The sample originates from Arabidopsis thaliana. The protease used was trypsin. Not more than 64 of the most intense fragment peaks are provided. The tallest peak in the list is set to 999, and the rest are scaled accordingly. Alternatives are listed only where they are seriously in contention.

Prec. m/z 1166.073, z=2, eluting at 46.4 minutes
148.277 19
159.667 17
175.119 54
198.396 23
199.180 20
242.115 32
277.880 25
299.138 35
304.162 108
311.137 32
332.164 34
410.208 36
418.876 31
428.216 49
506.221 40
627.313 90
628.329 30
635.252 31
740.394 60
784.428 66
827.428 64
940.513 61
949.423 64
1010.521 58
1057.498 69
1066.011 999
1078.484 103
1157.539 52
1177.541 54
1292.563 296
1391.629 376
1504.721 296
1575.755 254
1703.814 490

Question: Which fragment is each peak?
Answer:
y1	175.119
y2	304.162
y4	506.221
y8	949.423
y10	1177.541
y11	1292.563
y12	1391.629
y13	1504.721
y14	1575.755
y16	1703.814
y21^2	1066.011
b7	628.329
b10	827.428
b11	940.513
y21-NH3^2	1057.498
int(SPG)	242.115
int(PGSSV)	428.216

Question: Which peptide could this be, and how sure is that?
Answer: LSPGSSVGAAIVDVENSLESDER (99%)

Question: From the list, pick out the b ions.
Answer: b7, b10 and b11.